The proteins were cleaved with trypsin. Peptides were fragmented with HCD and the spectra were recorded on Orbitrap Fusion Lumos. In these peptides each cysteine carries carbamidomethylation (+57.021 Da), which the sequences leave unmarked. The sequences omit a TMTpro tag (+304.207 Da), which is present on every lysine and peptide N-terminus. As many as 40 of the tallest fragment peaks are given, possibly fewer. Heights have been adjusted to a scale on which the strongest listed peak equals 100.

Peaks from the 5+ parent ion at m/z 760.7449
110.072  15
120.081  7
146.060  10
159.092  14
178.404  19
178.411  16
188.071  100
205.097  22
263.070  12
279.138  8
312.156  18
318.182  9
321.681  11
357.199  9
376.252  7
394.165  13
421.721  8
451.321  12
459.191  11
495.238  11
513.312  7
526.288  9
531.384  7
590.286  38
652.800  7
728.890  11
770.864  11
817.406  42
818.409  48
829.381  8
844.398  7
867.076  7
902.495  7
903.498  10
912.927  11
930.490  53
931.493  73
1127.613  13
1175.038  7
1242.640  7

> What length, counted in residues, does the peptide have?
29 residues in total.

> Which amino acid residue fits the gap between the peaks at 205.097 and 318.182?
That is a gap of 113.085, so it matches leucine or isoleucine (L/I) (residue mass 113.084).

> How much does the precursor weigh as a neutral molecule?
That works out to 3798.688 Da: (m/z − 1.00728) × 5.

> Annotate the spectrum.
y1 at 205.097; y2 at 318.182; b1 at 376.252; b2 at 513.312; b3++ at 321.681; b4++ at 357.199; b5++ at 421.721; b6++ at 495.238; b8++ at 652.800; b10++ at 770.864; b11++ at 844.398; b12++ at 912.927; b17++ at 1175.038; b18+++ at 829.381; b19+++ at 867.076; imm H at 110.072; imm F at 120.081; imm W at 159.092

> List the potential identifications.
AHEAEM[+15.9949]WEVHFHPSNPEHLFTCSEDGSLW [0.98]